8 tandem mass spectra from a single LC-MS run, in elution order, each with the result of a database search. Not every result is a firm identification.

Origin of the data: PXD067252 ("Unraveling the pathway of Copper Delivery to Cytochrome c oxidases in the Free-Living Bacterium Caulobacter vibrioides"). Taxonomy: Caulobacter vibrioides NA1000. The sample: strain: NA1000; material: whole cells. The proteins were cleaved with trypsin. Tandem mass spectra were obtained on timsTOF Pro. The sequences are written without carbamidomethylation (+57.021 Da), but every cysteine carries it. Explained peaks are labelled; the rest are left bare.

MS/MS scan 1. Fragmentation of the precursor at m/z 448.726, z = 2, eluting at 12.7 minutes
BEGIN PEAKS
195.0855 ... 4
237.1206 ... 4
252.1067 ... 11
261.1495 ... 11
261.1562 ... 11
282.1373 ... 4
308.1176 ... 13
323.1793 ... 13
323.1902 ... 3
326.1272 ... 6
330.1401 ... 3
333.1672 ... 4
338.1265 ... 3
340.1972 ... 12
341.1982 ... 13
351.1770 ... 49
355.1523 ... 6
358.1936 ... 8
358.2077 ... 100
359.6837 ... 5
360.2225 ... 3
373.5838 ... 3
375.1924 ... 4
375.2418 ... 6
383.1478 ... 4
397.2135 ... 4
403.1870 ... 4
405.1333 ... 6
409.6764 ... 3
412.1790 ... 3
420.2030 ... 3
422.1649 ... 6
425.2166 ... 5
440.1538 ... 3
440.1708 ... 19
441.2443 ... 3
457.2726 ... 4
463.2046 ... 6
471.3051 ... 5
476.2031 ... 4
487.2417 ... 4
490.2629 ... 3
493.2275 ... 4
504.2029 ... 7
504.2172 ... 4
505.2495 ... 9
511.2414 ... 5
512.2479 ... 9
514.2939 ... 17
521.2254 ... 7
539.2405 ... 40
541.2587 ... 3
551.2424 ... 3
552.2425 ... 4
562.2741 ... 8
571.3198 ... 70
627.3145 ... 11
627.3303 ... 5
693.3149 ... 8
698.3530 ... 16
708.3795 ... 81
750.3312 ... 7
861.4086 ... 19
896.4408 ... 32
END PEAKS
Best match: unknown

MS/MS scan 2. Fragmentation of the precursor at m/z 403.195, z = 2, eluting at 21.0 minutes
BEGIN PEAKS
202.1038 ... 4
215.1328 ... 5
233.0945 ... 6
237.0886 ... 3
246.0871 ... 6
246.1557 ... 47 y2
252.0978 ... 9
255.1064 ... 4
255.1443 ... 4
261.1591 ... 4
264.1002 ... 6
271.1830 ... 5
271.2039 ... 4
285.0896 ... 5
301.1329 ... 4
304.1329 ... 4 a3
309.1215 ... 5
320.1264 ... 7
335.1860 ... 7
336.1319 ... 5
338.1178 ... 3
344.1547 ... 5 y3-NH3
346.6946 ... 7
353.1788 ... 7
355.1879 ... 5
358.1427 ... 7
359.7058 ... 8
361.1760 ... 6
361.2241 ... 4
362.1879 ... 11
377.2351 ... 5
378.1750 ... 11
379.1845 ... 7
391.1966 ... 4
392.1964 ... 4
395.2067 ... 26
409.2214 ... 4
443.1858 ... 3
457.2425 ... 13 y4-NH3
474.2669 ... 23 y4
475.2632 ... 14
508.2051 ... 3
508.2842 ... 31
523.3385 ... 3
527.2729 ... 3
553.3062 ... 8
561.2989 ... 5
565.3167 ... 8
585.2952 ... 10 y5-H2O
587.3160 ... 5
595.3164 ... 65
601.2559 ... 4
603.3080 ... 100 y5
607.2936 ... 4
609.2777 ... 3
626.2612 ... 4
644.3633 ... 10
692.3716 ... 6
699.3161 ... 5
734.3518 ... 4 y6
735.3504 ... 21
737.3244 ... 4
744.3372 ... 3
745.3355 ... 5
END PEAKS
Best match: AMELDAR [fairly confident, 95%]

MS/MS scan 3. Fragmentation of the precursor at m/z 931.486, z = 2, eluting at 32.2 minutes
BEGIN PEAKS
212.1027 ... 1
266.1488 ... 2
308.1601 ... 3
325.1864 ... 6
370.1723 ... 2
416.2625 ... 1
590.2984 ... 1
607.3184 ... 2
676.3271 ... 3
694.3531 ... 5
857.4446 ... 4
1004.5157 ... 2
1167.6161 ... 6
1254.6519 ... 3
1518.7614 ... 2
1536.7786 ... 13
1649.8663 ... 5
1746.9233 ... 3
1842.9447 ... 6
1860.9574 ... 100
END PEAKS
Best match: unknown
Several fragments fit a peptide of similar m/z: NPLPNASPGGVPNTEAIGR/2 at m/z 930.98, with b2 (212.1027), b3 (325.1864), y4 (416.2625), b6 (607.3184), b7 (694.3531), y8 (857.4446), b11 (1004.5157), y12 (1167.6161), y13 (1254.6519), y16 (1536.7786), y17 (1649.8663), y18 (1746.9233)

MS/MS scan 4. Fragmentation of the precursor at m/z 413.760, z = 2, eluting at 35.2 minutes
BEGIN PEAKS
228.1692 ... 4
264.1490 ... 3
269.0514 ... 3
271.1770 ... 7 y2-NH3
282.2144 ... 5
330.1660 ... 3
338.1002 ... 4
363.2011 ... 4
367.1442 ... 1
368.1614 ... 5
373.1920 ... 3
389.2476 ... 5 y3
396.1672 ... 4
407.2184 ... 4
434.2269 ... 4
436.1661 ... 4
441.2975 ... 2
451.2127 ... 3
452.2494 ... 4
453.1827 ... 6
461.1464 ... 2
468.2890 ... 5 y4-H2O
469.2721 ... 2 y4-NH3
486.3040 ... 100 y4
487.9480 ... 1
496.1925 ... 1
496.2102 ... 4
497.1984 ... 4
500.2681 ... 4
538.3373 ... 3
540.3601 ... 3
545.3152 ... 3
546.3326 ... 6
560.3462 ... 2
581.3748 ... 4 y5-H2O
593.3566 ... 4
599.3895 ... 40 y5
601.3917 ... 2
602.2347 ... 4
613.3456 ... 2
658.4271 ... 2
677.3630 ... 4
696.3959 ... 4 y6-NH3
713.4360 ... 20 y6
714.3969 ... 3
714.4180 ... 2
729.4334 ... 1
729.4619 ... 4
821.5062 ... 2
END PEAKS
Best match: LNIPTLR [fairly confident, 90%]

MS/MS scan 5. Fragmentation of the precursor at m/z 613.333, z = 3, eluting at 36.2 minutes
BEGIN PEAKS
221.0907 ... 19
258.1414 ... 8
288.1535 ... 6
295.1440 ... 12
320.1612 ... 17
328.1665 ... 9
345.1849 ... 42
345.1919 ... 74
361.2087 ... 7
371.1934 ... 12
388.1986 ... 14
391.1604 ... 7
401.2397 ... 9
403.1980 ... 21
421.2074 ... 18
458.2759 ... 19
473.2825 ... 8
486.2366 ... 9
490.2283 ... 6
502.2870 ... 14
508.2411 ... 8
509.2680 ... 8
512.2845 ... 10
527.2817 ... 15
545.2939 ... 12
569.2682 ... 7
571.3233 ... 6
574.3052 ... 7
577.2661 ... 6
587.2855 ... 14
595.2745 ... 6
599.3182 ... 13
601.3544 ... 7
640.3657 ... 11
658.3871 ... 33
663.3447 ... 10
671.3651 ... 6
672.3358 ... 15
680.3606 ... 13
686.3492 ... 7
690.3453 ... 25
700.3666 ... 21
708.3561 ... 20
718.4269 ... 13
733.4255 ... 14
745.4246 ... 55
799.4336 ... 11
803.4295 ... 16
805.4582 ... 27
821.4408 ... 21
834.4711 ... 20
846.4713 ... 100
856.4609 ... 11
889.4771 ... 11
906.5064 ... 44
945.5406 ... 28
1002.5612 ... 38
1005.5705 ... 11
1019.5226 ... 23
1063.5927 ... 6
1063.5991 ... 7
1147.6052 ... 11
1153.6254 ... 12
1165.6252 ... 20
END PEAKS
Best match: no peptide assigned

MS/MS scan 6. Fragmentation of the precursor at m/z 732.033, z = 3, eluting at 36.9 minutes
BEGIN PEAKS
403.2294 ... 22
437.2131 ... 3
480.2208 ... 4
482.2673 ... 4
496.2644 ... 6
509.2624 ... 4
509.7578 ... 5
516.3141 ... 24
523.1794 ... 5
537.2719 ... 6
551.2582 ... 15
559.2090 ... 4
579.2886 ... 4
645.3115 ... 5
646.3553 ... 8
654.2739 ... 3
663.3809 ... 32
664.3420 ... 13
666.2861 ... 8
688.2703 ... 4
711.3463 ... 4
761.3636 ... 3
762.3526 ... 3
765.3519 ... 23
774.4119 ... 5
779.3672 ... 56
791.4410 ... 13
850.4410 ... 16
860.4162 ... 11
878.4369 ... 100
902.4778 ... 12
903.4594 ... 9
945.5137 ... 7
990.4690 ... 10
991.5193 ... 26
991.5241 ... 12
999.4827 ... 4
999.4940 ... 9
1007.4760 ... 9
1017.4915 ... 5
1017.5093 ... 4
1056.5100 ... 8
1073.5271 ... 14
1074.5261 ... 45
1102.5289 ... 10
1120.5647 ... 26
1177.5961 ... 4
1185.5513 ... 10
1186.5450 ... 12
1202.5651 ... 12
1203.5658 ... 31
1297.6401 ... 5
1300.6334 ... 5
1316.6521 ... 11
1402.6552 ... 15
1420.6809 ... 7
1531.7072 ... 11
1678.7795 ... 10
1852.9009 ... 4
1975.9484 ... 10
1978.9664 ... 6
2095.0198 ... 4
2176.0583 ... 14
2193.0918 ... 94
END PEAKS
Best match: unidentified

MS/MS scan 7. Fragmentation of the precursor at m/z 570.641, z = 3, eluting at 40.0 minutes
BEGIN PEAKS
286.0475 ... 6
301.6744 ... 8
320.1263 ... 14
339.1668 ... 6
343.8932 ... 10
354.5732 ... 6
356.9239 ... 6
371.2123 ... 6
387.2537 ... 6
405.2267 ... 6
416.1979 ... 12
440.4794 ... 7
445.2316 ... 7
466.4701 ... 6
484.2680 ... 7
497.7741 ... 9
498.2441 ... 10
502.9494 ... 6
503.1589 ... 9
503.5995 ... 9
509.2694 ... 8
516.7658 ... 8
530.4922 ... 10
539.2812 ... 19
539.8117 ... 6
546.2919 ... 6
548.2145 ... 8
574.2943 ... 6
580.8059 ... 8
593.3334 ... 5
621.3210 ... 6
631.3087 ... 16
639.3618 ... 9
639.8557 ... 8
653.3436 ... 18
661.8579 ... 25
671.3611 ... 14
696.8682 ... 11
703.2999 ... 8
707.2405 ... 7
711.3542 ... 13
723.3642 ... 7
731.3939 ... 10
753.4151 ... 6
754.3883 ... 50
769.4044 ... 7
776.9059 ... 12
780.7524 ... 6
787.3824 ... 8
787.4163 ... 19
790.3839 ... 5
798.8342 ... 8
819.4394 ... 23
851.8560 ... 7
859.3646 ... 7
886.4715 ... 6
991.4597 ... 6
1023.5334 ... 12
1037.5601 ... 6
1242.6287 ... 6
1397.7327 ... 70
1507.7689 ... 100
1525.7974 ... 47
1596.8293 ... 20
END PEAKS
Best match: unidentified

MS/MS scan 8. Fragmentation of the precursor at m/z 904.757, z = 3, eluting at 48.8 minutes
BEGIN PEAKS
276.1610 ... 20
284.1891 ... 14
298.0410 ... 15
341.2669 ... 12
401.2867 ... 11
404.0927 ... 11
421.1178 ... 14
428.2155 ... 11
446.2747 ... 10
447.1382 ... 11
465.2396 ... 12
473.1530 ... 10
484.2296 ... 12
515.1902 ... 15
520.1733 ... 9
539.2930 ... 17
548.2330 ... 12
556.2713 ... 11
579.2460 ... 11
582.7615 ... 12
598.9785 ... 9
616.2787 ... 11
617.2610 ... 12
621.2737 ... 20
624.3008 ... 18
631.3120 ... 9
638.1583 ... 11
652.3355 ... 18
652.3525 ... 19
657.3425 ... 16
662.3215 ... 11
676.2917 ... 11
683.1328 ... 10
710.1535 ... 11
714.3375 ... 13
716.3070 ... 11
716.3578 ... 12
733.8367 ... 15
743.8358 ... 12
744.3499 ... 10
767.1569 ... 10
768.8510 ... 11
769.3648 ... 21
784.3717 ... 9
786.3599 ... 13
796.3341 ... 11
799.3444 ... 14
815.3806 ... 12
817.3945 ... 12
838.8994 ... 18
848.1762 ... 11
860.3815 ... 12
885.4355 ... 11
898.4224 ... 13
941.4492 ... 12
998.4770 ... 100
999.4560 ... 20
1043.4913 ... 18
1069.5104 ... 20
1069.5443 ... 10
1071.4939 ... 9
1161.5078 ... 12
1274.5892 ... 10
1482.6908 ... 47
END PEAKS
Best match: no confident match